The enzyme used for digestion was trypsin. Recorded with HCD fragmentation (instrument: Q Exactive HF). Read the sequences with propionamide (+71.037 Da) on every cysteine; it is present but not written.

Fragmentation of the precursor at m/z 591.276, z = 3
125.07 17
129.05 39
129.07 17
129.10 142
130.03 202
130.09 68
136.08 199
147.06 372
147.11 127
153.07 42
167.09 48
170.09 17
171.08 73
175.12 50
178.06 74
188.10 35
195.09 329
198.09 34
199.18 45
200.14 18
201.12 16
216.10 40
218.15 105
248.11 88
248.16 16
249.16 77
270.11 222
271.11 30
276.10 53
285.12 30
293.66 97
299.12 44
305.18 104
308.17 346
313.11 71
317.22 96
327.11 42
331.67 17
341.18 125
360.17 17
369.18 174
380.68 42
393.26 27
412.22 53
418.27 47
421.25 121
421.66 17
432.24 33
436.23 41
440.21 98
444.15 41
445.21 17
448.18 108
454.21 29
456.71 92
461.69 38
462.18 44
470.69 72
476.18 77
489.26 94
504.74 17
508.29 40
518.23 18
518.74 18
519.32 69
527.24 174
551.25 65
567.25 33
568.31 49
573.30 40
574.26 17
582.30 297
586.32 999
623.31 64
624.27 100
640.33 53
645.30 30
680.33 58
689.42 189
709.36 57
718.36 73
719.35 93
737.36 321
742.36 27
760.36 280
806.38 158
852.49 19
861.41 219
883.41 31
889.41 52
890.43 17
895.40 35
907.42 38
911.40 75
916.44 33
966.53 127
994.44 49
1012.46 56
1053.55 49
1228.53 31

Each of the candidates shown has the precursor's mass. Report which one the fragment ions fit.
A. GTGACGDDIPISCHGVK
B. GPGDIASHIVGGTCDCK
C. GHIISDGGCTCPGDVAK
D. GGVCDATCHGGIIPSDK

Option C. Series b and y, matched ions: 2 for A, 2 for B, 20 for C and 1 for D.

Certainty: 0.99
Peak labels: {"147.11": "y1", "218.15": "y2", "317.22": "y3", "432.24": "y4", "489.26": "y5", "586.32": "y6", "293.66": "y6 2+", "760.36": "y7", "380.68": "y7 2+", "861.41": "y8", "518.23": "y9 2+", "195.09": "b2", "308.17": "b3", "421.25": "b4", "508.29": "b5", "623.31": "b6", "680.33": "b7", "737.36": "b8", "911.40": "b9", "1012.46": "b10", "129.10": "y1-H2O", "130.09": "y1-NH3", "200.14": "y2-H2O", "201.12": "y2-NH3", "568.31": "y6-H2O", "331.67": "b7-H2O 2+", "719.35": "b8-H2O", "360.17": "b8-H2O 2+", "994.44": "b10-H2O", "167.09": "a2", "393.26": "a4", "709.36": "a8", "883.41": "a9", "248.11": "internal-CT-CO", "270.11": "internal-PGD", "276.10": "internal-CT", "369.18": "internal-PGDV", "440.21": "internal-PGDVA", "444.15": "internal-CPGD", "518.74": "y9 2+ iso1"}